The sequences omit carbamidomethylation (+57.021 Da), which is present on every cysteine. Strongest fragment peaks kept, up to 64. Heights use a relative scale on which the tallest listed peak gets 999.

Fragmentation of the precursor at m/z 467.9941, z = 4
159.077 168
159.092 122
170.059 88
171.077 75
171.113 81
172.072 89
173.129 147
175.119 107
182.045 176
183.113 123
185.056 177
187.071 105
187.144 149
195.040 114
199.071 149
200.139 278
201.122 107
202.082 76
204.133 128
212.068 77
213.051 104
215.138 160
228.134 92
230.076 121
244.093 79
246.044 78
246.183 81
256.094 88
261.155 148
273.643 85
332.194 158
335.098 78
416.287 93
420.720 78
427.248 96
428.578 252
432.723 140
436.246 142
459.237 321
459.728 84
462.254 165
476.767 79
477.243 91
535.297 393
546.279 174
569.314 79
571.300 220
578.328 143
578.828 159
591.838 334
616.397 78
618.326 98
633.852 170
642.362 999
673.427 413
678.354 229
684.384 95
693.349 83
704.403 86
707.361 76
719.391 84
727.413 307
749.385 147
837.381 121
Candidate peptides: {"DNGEGITLFRPSHLANK": "strong"}
Modified residues: none; Calculated mass: 1867.9541 Da; Precursor error: -3.6 ppm; Intensity explained: 34%; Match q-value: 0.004; Stretches of unproven order: D1-N2, G3-E4, G5-I6, F9-L14, N16-K17
Ion assignments:
y2	261.155
y3	332.194
y9^2	535.297
y10^2	591.838
y11^2	642.362
y11^3	428.578
y13^2	727.413
b2	230.076
y7-17	749.385
y11-17^2	633.852
b2-18	212.068
b2-17	213.051
a2	202.082
GEG internal	244.093

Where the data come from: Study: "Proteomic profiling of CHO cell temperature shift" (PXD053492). Biological source: Cricetulus griseus. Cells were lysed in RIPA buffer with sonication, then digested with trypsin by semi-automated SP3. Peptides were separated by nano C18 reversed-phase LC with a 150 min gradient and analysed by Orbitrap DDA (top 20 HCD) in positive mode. Sample conditions: strain: CHO-K1 (monoclonal antibody producing); material: cells; medium: SFM-II; treatment: 37 °C (no shift). Digested with trypsin. Tandem mass spectra were obtained on Orbitrap Eclipse by means of HCD fragmentation.